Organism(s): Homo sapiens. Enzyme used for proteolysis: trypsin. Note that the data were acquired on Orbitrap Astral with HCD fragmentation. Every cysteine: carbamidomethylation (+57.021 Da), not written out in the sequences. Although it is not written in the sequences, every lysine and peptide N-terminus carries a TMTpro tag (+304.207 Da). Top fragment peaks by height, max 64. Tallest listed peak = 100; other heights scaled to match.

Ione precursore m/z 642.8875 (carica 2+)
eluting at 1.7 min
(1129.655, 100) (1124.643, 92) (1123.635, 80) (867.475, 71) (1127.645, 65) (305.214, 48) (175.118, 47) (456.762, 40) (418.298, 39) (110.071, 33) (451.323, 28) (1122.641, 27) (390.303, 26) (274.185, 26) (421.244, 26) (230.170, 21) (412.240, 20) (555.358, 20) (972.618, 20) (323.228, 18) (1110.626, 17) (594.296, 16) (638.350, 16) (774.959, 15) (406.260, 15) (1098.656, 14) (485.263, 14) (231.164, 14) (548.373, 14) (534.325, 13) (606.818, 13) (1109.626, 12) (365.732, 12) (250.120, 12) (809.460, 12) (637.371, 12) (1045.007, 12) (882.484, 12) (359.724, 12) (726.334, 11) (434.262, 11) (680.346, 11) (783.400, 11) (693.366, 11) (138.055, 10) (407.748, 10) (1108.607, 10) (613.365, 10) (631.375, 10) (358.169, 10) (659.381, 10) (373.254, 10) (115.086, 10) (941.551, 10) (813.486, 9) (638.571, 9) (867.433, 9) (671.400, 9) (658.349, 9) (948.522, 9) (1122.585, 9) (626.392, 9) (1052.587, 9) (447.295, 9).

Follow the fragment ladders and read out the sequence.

The precursor has m/z 642.8875 and charge 2+, which gives a neutral mass of 1283.760 Da.

y series, C-terminal residue first, counted from water plus a proton (19.018):
y1 175.118: +156.100 = R
y2 274.185: +99.067 = V
y3 373.254: +99.069 = V
y ion 659.381: +286.127 = a gap (residues unknown)
y ion 867.475: +208.094 = a gap, perhaps A + H
Whole peptide (MH+) minus the last y ion: 417.29 = L/I with the terminal +304.21

For the b series, read from the N-terminus and start from a proton (1.007):
b1 418.298: +417.291 = L/I with the terminal +304.21
b2 555.358: +137.060 = H
b3 626.392: +71.034 = A

So far the sequence reads LHA[286.127]VVR, with masses in place of the unread parts. I and L are not distinguished.

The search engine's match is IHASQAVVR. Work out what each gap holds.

286.127 Da is SQA, whose residues add up to 286.128.
Calculated mass 1283.763 Da; observed 1283.760 Da.

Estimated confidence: 0.99
Fragment matches: 110.07 -> H immonium, 175.12 -> y1+, 274.19 -> y2+, 305.21 -> tag ion, 358.17 -> int(ASQA), 373.25 -> y3+, 390.30 -> a1+, 412.24 -> b5-H2O++, 418.30 -> b1+, 421.24 -> b5++, 456.76 -> b6++, 555.36 -> b2+, 626.39 -> b3+, 659.38 -> y6+, 867.48 -> y8+